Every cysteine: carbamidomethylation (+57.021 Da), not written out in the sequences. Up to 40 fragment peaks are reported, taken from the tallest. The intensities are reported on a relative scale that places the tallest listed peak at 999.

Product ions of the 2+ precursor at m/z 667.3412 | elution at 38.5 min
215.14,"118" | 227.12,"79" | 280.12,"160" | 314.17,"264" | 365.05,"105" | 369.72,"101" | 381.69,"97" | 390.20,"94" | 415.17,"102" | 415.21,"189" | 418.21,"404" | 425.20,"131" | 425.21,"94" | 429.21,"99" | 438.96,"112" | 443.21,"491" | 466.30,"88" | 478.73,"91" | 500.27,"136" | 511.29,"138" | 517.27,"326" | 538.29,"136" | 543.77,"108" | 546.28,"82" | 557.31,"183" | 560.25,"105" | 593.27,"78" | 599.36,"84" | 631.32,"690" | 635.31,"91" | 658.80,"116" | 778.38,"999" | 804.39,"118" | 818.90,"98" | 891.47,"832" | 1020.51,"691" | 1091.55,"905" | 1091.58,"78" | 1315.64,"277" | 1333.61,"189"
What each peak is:
y3 +QDR 418.21
y4 +V 517.27
y5 +N 631.32
y6 +F 778.38
y7 +I 891.47
y8 +E 1020.51
y9 +A 1091.55
y9^2 546.28
b3 +ELA 314.17
b4 +E 443.21
b4-H2O 425.20
b5-H2O 538.29
int(EIF) 390.20
Assignment: ELAEIFNVQDR
Probability: 99%
Other contenders: none in contention
Modified residues: none
Chemical formula: C58H92N16O20
Precursor mass error: +0.4 ppm
Share of listed intensity explained: 65%
Bond coverage: 7 of 10
Protein match: Iron compound ABC transporter, periplasmic iron compound-binding protein (BruAb2_0476, Q578N6)
Species: Brucella abortus
Stretches of unproven order: E1-L2, Q9-R11

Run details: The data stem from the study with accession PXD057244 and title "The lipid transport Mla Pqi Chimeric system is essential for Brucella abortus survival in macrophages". In terms of species, the sample is from Brucella abortus. Cells lysed with DDM buffer and sonicated; avidin blocking; MpcA-StrepTag affinity purification on MagStrep XT beads; FASP tryptic digestion; LC-MS/MS on a timsTOF Pro. The digesting enzyme was trypsin. Instrument | timsTOF Pro.